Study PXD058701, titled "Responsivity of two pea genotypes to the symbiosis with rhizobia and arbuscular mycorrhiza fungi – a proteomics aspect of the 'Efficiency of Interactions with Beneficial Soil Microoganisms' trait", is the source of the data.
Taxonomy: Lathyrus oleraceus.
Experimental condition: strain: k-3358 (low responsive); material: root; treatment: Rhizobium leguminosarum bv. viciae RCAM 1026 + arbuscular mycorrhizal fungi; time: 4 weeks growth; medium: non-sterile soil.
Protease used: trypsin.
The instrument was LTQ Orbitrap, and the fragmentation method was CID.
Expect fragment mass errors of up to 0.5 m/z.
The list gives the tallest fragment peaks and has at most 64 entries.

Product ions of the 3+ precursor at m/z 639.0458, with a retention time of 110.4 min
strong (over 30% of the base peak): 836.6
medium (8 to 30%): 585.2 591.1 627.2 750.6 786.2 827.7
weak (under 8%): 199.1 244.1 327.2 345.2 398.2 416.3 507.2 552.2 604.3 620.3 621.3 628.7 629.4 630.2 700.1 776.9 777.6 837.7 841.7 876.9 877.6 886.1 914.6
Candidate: SGVTATDLVLTVTQILRK
Est. probability: 0.90
PTMs: none | Explained intensity: 76% | Protein: Aconitate hydratase (KIW84_024425, A0A9D4YK54) | Measured neutral mass: 1914.116 Da | Order taken from the database: S1-G2, A5-T6, D7-K18
Fragment annotation:
- b3, 244.1
- y16^3+, 591.1
- y12^2+, 700.1
- y13^2+ or b15^2+, 750.6
- y14^2+, 786.2
- y15-H2O^2+, 827.7
- y15^2+, 836.6
- y16^2+, 886.1